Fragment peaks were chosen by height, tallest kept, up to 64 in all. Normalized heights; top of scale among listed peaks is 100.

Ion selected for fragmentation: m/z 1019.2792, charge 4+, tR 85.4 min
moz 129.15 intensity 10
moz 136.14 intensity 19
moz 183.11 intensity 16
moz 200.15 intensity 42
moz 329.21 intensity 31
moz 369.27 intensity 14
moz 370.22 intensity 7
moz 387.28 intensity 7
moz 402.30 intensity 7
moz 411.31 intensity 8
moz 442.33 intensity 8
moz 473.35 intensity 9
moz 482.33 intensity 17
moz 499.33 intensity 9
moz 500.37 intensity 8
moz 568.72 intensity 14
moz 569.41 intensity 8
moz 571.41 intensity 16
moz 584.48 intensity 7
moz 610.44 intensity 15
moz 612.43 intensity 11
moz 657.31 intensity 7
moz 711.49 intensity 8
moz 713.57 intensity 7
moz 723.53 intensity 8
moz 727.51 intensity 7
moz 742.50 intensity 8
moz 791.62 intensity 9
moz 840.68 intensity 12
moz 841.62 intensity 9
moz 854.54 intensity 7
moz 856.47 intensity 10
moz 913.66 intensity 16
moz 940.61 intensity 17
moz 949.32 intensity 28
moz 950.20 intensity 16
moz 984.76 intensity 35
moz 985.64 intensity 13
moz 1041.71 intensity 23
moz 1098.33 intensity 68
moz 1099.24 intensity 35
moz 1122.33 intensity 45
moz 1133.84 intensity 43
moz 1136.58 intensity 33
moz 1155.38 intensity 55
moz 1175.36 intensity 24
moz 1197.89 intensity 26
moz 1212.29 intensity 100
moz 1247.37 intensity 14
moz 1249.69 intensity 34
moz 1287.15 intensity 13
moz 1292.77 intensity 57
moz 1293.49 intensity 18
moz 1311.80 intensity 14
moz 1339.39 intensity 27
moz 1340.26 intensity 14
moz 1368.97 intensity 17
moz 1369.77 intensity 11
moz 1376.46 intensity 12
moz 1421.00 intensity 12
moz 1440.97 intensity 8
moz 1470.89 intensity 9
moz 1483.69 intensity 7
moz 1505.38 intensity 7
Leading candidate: AQELGLVELLEKEEVQAGVAAANTKGDQEQAMLHAVQR (confidence 0.99)
Modifications: none | Calculated monoisotopic mass: 4073.0852 Da | Mass error: +0.6 ppm | Intensity explained: 54% | Bond coverage: 20 of 37 | Precursor neutral mass: 4073.088 Da
Peak assignments:
183.11 b2-NH3
200.15 b2
329.21 b3
402.30 y3
442.33 b4
473.35 y4
482.33 b5-NH3
499.33 b5
584.48 a6
610.44 y5
612.43 b6
711.49 b7
723.53 y6
791.62 b14^2+
840.68 b8 or b15^2+
854.54 y7
856.47 y15^2+
913.66 y16^2+
940.61 b17^2+
984.76 y18^2+
1098.33 y21^2+
1122.33 y31^3+
1133.84 y22^2+
1155.38 y32^3+
1197.89 y23^2+
1247.37 y24^2+
1249.69 y35^3+
1292.77 y36^3+
1311.80 y25^2+
1376.46 y26^2+

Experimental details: The origin of the sample is Homo sapiens. Sample conditions: strain: HEK; material: cell lysate; extract: GFP-Trap immunoprecipitation, on-bead trypsin/LysC digest; time: 2 days after transfection. The peptides come from proteins digested with trypsin. The peptide ions were fragmented by HCD; the mass spectrometer was Orbitrap Fusion. The fragment scans are low resolution (about ±0.5 m/z).